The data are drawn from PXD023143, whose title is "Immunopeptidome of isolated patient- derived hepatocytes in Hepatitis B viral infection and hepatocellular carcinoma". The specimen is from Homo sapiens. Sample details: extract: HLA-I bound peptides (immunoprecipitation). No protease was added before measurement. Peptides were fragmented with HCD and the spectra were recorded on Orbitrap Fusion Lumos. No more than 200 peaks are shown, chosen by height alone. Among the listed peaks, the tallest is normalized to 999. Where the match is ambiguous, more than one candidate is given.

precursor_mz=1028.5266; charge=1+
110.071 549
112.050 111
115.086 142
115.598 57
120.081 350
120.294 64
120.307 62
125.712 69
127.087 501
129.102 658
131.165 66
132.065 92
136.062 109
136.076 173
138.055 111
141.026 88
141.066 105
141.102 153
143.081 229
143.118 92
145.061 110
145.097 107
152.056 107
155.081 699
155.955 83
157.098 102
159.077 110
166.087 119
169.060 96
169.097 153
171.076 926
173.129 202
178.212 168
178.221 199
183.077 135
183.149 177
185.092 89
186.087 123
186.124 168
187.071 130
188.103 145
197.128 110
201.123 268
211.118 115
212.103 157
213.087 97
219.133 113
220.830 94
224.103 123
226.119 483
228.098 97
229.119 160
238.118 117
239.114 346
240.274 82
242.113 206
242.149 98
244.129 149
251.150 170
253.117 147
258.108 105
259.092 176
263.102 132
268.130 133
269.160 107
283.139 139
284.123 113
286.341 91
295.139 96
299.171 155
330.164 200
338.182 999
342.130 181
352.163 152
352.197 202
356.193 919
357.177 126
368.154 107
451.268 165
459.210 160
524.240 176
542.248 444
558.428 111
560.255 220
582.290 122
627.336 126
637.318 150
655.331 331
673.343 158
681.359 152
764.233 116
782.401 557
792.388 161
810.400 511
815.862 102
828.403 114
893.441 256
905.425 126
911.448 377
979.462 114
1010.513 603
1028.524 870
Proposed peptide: SLEETLHTV (0.99)
Modified residues: none
Calculated monoisotopic mass: 1027.5186 Da
Error: +0.7 ppm
Share of listed intensity explained: 40%
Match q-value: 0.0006
Assigned peaks:
110.071	imm(H)
173.129	a2
201.123	b2
219.133	y2
330.164	b3
338.182	y3-H2O
352.197	int TLH
356.193	y3
451.268	y4-H2O
459.210	b4
542.248	b5-H2O
560.255	b5
655.331	b6-H2O
673.343	b6
681.359	y6-H2O
782.401	a7
792.388	b7-H2O
810.400	b7
828.403	y7
893.441	b8-H2O
911.448	b8
1010.513	precursor-H2O
1028.524	precursor